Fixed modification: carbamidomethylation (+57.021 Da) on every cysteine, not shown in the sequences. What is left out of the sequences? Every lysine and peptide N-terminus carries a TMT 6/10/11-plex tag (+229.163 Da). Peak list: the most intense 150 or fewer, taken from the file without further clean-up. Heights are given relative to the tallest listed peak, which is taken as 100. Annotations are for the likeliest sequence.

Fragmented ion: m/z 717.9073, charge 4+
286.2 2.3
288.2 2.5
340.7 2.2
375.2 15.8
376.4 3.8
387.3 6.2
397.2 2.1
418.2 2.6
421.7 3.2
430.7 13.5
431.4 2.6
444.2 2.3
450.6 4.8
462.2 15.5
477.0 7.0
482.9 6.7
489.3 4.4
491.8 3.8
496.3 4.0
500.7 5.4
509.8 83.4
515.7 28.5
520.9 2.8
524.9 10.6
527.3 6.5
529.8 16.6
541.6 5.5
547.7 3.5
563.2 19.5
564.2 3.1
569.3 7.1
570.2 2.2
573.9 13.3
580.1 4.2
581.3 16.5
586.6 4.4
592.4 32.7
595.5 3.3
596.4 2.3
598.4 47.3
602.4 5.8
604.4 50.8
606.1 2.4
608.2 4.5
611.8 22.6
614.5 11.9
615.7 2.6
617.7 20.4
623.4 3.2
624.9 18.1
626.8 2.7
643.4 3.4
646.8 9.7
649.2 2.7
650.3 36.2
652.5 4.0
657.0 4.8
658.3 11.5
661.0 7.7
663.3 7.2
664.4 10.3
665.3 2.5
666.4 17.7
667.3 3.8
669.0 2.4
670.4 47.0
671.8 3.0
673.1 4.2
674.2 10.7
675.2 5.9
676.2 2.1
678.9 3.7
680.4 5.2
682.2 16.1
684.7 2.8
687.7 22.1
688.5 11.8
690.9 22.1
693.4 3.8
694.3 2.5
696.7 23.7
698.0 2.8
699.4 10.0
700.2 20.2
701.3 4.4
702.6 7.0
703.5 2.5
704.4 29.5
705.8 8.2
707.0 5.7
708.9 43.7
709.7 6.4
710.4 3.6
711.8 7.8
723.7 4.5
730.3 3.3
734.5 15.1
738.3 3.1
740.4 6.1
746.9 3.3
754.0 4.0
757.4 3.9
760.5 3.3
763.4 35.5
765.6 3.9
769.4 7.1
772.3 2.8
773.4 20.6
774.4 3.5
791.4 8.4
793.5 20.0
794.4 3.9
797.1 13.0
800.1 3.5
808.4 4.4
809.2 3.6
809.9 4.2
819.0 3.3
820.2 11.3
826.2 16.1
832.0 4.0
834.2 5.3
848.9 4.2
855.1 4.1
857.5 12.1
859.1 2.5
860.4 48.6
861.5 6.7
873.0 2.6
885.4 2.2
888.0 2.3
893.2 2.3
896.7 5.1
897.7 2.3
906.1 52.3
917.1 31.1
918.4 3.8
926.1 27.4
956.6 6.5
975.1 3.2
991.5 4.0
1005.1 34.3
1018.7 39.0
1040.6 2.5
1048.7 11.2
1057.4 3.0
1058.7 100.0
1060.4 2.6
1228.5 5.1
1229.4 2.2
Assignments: 1058.7: b8, 509.8: y10++, 906.1: y18++, 860.4: b6, 1018.7: y10, 650.3: y6, 763.4: y7, 1005.1: y20++, 917.1: b16-H2O++, 926.1: b16++, 773.4: b5, 563.2: y5, 375.2: y3, 462.2: y4, 857.5: y17++, 1048.7: y21++, 674.2: b4, 861.5: b6 M+1, 527.3: b3, 675.2: b4 M+1, 774.4: b5 M+1, 564.2: y5 M+1, 288.2: y2
Peptide: TPVFVSPTPPPPPPPLPSALSTSSLR [99%]
Chemical formula: C131[13C]4H215N30[15N]O37 | Theoretical neutral mass: 2867.6000 Da | Mass error: +0.0 ppm | Neutral mass: 2867.600 Da

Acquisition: The origin of the sample is Mus musculus. Cleavage enzyme: trypsin. The method of fragmentation was CID. The fragment scans are low resolution (about ±0.5 m/z).